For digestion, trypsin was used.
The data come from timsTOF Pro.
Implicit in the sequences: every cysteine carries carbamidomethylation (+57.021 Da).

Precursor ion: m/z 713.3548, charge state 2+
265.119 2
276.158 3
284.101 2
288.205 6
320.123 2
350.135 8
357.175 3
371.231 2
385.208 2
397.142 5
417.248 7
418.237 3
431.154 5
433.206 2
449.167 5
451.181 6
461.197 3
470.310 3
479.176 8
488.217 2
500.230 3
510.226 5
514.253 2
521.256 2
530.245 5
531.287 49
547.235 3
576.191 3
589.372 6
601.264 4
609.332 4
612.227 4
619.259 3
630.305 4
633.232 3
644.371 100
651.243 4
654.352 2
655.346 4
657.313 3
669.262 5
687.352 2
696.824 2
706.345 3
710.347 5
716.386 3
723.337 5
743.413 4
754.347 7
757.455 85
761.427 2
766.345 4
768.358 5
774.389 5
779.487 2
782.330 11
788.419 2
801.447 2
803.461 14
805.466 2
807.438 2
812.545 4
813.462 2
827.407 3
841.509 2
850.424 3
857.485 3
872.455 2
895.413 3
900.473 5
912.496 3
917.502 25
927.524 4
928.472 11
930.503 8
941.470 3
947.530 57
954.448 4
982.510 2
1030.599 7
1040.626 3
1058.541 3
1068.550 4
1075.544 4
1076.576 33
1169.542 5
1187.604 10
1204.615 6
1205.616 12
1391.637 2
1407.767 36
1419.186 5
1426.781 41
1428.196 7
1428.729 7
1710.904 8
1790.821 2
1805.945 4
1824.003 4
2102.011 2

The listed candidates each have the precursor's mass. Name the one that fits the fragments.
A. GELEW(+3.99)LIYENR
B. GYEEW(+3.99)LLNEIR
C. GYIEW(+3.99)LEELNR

Answer: B
b and y ions matched to peaks: 1 for A, 12 for B and 3 for C.

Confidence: strong
Ions assigned: 288.205 (y2); 417.248 (y3); 531.287 (y4); 644.371 (y5); 757.455 (y6); 947.530 (y7); 1076.576 (y8); 1205.616 (y9); 350.135 (b3); 479.176 (b4); 782.330 (b6); 895.413 (b7); 930.503 (y7-NH3); 1187.604 (y9-H2O); 651.243 (b5-H2O); 451.181 (a4); 320.123 (internal EW(+3.99)); 357.175 (internal LNE); 431.154 (internal EEW(+3.99)-H2O); 433.206 (internal EW(+3.99)L); 449.167 (internal EEW(+3.99)); 612.227 (internal YEEW(+3.99))